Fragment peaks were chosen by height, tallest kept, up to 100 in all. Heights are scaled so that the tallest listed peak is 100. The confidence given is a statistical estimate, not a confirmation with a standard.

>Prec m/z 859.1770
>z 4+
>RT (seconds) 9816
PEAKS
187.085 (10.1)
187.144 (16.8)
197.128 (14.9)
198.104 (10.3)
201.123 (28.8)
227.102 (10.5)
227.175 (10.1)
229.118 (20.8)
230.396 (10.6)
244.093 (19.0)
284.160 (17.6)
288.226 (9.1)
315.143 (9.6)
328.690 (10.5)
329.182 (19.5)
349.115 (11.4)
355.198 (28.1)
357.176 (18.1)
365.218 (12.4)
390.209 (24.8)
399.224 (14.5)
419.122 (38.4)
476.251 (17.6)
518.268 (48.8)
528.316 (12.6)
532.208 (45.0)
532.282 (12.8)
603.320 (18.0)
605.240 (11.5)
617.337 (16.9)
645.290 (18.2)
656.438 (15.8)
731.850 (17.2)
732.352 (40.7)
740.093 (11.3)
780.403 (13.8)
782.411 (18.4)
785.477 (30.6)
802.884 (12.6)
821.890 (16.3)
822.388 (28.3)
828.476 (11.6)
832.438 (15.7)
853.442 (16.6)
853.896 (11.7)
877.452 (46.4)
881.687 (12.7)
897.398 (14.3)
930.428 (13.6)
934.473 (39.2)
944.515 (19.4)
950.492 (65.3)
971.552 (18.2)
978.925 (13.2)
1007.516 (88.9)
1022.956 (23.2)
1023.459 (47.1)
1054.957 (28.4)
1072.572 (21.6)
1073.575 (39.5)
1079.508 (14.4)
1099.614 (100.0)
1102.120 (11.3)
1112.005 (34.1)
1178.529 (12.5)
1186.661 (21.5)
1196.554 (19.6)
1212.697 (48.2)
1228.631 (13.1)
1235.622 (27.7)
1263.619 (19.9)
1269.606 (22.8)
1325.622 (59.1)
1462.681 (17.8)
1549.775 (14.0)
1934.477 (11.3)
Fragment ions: 390.209 is y_3, 518.268 is y_4, 617.337 is y_5, 780.403 is y_6, 877.452 is y_7, 934.473 is y_8, 1325.622 is y_12, 1462.681 is y_13, 731.850 is y_13++, 853.896 is y_15++, 897.398 is y_16++, 1054.957 is y_19++, 1196.554 is y_22++, 656.438 is b_6, 785.477 is b_7, 971.552 is b_8, 1099.614 is b_10, 1212.697 is b_11, 821.890 is y_15-CH4SO++, 1022.956 is y_19-CH4SO++, 315.143 is int WAG, 822.388 is y_15-CH4SO++ iso1, 1023.459 is y_19-CH4SO++ iso1
Putative IDs:
1) KLISTLEWAGIIADESPM(ox)HGGNYGPYVQSQR (confidence 99%)
Modified residues: oxidation on M18
Formula: C152H233N41O48S
Calculated mass: 3432.6772 Da
Mass error: +0.5 ppm
Intensity explained: 39%
Source protein: Glutamate--tRNA ligase (gltX, Q9F724)
Residues: 59-89
Neutral mass: 3432.679 Da
Order taken from the database: K1-L6, A13-E15, P17-M18, G20-Y23, S29-R31
Looks chimeric with: VEPVSAISAGM(ox)IGLDIGPATIETYR (3+, m/z 859.45): 229.118 is b_2, 853.442 is y_7, 950.492 is y_8, 1007.516 is y_9, 1235.622 is y_11

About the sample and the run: Sample source (organism): Chlorobaculum tepidum TLS. Experimental condition: material: whole cell lysate; time: 20 hours post incubation. The protease here was trypsin. Fragmented using HCD.